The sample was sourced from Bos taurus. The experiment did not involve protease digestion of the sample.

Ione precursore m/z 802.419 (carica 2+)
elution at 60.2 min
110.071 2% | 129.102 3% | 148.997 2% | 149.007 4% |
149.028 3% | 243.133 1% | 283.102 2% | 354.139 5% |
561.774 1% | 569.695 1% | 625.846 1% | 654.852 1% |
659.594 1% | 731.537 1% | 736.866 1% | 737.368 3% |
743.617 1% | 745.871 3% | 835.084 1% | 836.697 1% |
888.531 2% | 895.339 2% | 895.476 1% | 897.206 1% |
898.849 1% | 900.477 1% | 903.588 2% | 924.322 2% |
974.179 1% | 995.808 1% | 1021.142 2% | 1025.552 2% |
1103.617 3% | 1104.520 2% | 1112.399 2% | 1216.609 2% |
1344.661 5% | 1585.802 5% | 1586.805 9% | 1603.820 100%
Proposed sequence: (-17.03)-QGNAFSQMKKLQQL
How sure: 0.90
PTMs: cyclisation to pyroglutamate on the N-terminus
Molecular formula: C70H114N20O21S
Calculated monoisotopic mass: 1602.8188 Da
Backbone bonds with an ion: 7 of 13
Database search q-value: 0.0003
From protein: Leucine rich repeats and immunoglobulin like domains 3 (LRIG3, A0AAA9SF70)
Taxon: Bos taurus
Order taken from the database: Q1-N3, S6-Q7, M8-L11
Fragment annotation: prec (1603.820), b4 (354.139), b12 (1344.661), y9 (1103.617), b3 (283.102), y7 (888.531), b11 (1216.609), y10^2 (625.846), y2-NH3 (243.133), b13^2 (736.866)